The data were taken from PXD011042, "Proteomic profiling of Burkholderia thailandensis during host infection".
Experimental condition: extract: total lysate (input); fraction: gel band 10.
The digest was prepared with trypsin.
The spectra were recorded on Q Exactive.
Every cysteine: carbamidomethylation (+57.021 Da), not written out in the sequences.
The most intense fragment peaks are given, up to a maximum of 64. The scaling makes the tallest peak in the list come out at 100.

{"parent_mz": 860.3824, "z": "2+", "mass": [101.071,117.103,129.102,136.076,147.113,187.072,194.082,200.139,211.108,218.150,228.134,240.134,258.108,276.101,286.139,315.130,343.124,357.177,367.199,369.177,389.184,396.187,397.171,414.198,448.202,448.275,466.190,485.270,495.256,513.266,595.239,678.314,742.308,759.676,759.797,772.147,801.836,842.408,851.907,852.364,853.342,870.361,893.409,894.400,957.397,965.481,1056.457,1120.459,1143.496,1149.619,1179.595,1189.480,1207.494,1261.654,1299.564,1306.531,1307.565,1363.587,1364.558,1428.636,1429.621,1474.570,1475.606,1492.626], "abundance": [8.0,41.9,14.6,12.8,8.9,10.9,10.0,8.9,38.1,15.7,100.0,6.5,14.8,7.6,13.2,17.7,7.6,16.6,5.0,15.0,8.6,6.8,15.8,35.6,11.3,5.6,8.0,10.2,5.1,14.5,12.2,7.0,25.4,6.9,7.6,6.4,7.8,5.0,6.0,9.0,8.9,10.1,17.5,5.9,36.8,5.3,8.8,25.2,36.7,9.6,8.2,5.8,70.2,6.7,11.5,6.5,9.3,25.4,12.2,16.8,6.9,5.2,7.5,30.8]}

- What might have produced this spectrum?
  VQEGVSYSQFM[Oxidation]DDAK
Match confidence: 99%
Alternatives: nothing close

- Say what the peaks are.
  b2 at 228.134, y10 at 1207.494, b2-17 at 211.108, y8 at 957.397, y10-64 at 1143.496, b4 at 414.198, y13 at 1492.626, y6 at 742.308, y12 at 1363.587, y9 at 1120.459, int. QEG at 315.130, y13-64 at 1428.636, b3 at 357.177, b4-17 at 397.171, y2 at 218.150, int. QE at 258.108, y1-18 at 129.102, b5 at 513.266, int. EGV at 286.139, imm. Y at 136.076, y5 at 595.239, y4 at 448.202, int. EG at 187.072, a5 at 485.270, y7 at 870.361, y1 at 147.113, y7-17 at 853.342, a2 at 200.139, y9-64 at 1056.457, imm. Q at 101.071, int. SYSQ at 466.190, y14-18^2+ at 801.836, y13-17 at 1475.606, y6-64 at 678.314, b4-18 at 396.187, y10-18 at 1189.480, b5-18 at 495.256

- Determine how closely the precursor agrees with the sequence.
  Taking 860.3802 as the calculated m/z, the error equals +2.6 ppm.

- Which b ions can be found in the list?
  b2, b3, b4 and b5.

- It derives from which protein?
  ATP-dependent zinc metalloprotease FtsH (ftsH, A0AAW9CV88, Burkholderia thailandensis), residues 31 to 45.